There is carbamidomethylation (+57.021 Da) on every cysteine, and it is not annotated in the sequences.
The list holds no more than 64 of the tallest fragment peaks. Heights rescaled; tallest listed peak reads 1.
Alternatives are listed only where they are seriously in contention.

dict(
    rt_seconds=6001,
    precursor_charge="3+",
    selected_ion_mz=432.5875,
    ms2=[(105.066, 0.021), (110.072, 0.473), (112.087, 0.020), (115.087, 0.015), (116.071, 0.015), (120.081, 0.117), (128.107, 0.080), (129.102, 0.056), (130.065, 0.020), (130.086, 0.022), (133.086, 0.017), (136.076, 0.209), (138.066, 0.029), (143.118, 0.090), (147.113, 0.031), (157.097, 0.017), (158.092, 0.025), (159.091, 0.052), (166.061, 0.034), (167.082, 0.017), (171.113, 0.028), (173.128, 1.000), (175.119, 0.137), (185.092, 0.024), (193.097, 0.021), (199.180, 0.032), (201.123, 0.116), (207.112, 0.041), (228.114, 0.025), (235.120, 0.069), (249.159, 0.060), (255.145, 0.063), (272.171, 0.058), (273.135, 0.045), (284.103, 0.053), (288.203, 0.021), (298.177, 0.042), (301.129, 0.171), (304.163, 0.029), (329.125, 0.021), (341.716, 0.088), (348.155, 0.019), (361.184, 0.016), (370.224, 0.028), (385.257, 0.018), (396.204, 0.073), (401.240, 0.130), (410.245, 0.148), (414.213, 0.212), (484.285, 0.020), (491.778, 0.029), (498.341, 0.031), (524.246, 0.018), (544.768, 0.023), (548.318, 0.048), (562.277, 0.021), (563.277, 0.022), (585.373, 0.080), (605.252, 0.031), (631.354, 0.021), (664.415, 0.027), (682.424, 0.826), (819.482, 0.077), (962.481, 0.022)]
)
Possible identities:
- SIIYHPSLLPR - 70%
- SIIYHPSILPR - 30%
The I/L forms fit the peaks equally well.
Peak assignments for the leading candidate: [(110.072, "imm(H)"), (112.087, "imm(R-NH3)"), (136.076, "imm(Y)"), (157.097, "int PS-CO"), (158.092, "y1-NH3"), (167.082, "int PS-H2O"), (173.128, "a2"), (175.119, "y1"), (185.092, "int PS"), (201.123, "b2"), (235.120, "int HP"), (255.145, "y2-NH3"), (272.171, "y2"), (273.135, "int YH-CO"), (298.177, "int PSL"), (301.129, "int YH"), (341.716, "y6++"), (385.257, "y3"), (401.240, "y7-H2O++"), (410.245, "y7++"), (414.213, "int IYH"), (491.778, "y8++"), (498.341, "y4"), (548.318, "y9++"), (585.373, "y5"), (664.415, "y6-H2O"), (682.424, "y6"), (819.482, "y7")]

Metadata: The sample under study is from Homo sapiens. Sample details: method: Q Exactive, LC-MS/MS. Precursors were fragmented using HCD.